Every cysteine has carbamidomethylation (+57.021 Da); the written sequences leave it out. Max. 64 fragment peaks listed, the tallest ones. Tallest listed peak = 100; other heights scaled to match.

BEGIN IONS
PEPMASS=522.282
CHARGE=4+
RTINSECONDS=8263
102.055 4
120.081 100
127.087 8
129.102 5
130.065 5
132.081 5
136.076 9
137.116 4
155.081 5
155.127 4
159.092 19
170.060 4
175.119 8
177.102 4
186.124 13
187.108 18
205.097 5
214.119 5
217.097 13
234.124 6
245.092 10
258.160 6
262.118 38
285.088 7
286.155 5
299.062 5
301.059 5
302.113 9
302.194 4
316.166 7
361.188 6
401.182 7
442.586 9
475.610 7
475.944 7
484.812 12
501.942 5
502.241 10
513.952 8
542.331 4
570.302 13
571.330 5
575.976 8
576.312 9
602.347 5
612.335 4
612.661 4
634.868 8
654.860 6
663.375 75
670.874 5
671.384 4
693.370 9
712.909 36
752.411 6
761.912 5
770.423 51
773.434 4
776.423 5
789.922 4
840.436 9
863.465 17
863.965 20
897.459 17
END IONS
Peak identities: 175.12: y1 +R, 571.33: y4 +PLW, 484.81: y7^2 +KIR, 542.33: y8^2 +D, 634.87: y10^2 +GQ, 663.38: y11^2 +G, 442.59: y11^3, 712.91: y12^2 +V, 475.61: y12^3, 770.42: y13^2 +D, 513.95: y13^3, 262.12: b2 +FN, 361.19: b3 +V, 863.47: b15^2, 575.98: b15^3, 654.86: y11-NH3^2, 761.91: y13-NH3^2, 245.09: b2-NH3, 234.12: a2, 186.12: internal NV-CO, 214.12: internal NV, 258.16: internal VW-CO, 286.16: internal VW, 302.11: internal WD, 401.18: internal VWD, 120.08: F immonium, 159.09: W immonium, 475.94: y12^3 isotope, 576.31: b15^3 isotope, 863.97: b15^2 isotope
Rank 1: FNVWDVGGQDKIRPLWR (secure, 99%)
Calculated mass: 2085.0908 Da | Species: Homo sapiens | Order taken from the database: F1-N2, G8-Q9, K11-R13, P14-L15

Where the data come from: organism=Homo sapiens. The sample: material: prostate tissue, FFPE radical prostatectomy; extract: whole cell protein extract, FASP digest; method: super-SILAC spike-in, SAX fractionation, Q Exactive. Peptides were produced with trypsin as the protease. Dissociation method: HCD.